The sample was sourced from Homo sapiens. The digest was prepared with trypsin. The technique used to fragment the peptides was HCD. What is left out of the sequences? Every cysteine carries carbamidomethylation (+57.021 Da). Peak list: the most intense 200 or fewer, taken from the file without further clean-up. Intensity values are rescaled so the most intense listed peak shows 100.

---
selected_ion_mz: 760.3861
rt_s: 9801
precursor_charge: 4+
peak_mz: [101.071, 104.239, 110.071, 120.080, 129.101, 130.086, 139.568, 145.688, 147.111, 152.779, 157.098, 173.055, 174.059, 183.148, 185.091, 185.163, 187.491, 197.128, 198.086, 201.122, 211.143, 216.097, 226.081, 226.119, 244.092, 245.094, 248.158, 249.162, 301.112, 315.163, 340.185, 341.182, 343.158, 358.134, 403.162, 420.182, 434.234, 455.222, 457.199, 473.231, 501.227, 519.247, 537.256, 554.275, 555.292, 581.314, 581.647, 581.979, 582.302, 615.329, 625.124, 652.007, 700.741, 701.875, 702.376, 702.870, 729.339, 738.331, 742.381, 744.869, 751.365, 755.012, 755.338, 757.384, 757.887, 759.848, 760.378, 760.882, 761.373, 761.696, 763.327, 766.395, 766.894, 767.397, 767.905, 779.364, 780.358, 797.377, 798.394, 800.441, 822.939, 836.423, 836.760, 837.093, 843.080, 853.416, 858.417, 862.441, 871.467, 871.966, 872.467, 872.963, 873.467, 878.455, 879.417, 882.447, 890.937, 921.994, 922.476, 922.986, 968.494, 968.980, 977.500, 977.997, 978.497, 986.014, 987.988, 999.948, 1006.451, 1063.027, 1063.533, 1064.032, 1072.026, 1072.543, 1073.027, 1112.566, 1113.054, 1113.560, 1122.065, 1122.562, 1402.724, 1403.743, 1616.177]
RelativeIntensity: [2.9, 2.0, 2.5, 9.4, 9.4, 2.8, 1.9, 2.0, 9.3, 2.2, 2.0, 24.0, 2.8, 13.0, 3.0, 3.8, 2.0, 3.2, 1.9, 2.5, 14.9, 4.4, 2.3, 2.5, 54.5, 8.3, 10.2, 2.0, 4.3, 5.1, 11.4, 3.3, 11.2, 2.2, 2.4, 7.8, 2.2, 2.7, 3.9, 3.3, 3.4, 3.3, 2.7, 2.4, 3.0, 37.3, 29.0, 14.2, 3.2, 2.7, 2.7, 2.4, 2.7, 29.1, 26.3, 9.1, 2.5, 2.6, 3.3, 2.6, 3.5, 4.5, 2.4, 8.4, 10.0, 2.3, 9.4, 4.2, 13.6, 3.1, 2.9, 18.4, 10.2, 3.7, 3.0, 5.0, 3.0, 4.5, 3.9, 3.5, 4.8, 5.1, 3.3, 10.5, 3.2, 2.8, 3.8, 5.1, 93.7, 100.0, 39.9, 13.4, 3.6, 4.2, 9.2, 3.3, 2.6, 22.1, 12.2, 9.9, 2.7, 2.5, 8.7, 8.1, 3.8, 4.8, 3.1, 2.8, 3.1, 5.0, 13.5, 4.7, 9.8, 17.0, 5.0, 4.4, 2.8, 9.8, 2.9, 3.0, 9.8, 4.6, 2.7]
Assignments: 871.966 is y15 2+ 13C, 871.467 is y15 2+, 244.092 is b3, 872.467 is y15 2+ 13C2, 581.314 is y15 3+, 701.875 is y12 2+, 581.647 is y15 3+ 13C, 702.376 is y12 2+ 13C, 173.055 is b2, 921.994 is y16 2+, 766.395 is y13 2+, 211.143 is internal PI, 581.979 is y15 3+ 13C2, 1063.533 is y19-NH3 2+, 872.963 is y15 2+ 13C3, 183.148 is internal PI-CO, 340.185 is internal PIE, 343.158 is b4, 248.158 is y2, 766.894 is y13 2+ 13C, 757.887 is y13-NH3 2+, 1402.724 is y12, 1072.026 is y19 2+, 760.378 is precursor 4+, 129.101 is y1-H2O, 147.111 is y1, 879.417 is b10-NH3, 977.500 is y17-NH3 2+, 757.384 is y13-H2O 2+, 245.094 is b3 13C, 977.997 is y17-NH3 2+ 13C, 315.163 is a4, 1063.027 is y19-H2O 2+, 779.364 is b9-H2O, 986.014 is y17 2+, 822.939 is y14 2+, 1064.032 is y19-NH3 2+ 13C, 797.377 is b9, 216.097 is a3, 1112.566 is y20-H2O 2+, 301.112 is internal GDQ, 457.199 is b5, 978.497 is y17-NH3 2+ 13C2, 767.397 is y13 2+ 13C2, 341.182 is internal GPSV, 185.091 is internal PS, 767.905 is y13 2+ 13C3, 101.071 is Q immonium, 174.059 is b2 13C, 1113.054 is y20-NH3 2+, 130.086 is y1-NH3, 201.122 is internal SI, 226.119 is internal PQ, 226.081 is b3-H2O, 249.162 is y2 13C, 157.098 is internal VG
Proposed peptide: DGAVNGPSVVGDQTPIEPQTSIERLTETK - 90%
Modified residues: none | Backbone bonds with an ion: 14 of 28 | Protein: Nuclear autoantigenic sperm protein (NASP, P49321) | Species: Homo sapiens | Order not fixed by the main ion series: D1-G2, G6-V9, G11-D12, P18-E27